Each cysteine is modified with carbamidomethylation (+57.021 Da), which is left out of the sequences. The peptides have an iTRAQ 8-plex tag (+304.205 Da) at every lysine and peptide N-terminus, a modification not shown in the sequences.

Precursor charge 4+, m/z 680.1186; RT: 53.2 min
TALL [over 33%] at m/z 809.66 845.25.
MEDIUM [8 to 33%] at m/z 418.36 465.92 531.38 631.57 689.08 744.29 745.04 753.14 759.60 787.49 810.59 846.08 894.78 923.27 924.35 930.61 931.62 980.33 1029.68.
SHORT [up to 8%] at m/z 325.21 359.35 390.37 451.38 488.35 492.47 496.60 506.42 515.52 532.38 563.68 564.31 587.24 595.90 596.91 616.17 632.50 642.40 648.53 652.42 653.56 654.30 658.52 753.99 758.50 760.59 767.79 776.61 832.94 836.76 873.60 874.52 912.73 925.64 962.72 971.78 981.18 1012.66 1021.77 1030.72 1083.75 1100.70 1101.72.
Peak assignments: 359.35 = y3 | 488.35 = y4 | 658.52 = y6 | 787.49 = y7 | 631.57 = y11++ | 689.08 = y12++ | 753.14 = y13++ | 809.66 = y14++ | 845.25 = y15++ | 894.78 = y16++ | 923.27 = y17++ | 980.33 = y18++ | 418.36 = b1 | 531.38 = b2 | 759.60 = b4 | 873.60 = b5 | 930.61 = b6 | 465.92 = b6++ | 1100.70 = b8 | 1012.66 = b7-NH3 | 390.37 = a1 | 1029.68 = b7 or y19++ | 532.38 = b2 iso1 | 760.59 = b4 iso1 | 874.52 = b5 iso1 | 931.62 = b6 iso1 | 1101.72 = b8 iso1
Top candidate: LLEVNGVALQDAEHHEAVEALR
Reliability: 0.99
Formula: C111[13C]7H193N34[15N]O38 | Calculated mass: 2716.4451 Da | Explained intensity: 64% | Bonds covered: 14 of 21 | Residues whose order the peaks leave open: E3-V4, A12-H15, A17-V18, A20-R22

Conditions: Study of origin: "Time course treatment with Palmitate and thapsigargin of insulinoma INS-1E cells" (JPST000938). This one is from Rattus rattus. Sample details: material: INS-1E insulinoma cells; strain: INS-1E. The digesting enzyme was trypsin. Instrument: LTQ Orbitrap Velos, CID. MS2 resolution: low (0.5 m/z tolerance).